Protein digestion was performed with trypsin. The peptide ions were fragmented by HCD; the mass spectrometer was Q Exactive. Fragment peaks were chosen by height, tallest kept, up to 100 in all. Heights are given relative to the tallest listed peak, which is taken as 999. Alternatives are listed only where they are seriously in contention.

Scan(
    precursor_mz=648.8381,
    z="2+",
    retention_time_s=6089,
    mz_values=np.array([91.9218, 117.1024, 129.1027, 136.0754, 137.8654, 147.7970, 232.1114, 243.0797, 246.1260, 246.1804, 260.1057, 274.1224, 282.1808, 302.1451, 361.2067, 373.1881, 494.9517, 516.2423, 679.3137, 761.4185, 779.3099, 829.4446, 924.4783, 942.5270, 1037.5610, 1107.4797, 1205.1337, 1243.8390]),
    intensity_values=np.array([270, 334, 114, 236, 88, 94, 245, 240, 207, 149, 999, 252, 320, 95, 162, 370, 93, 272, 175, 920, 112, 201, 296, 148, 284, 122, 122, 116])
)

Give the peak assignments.
* 246.1804 = y2
* 361.2067 = y3
* 761.4185 = y7
* 924.4783 = y8
* 1037.5610 = y9
* 260.1057 = b2
* 373.1881 = b3
* 129.1027 = y1-18
* 232.1114 = a2
* 246.1260 = C(+57.02)L-28 internal
* 274.1224 = C(+57.02)L internal
* 516.2423 = PGFVD internal
* 136.0754 = immonium Y

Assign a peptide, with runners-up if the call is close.
VC(+57.02)LYPGFVDVK 99%

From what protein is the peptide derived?
Alpha-ketoglutarate-dependent dioxygenase alkB homolog 3 (ALKBH3, Q96Q83), residues 90 to 100.

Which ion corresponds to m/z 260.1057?
The peak at m/z 260.1057 belongs to b2, i.e. the first 2 residues (VC), charge 1+.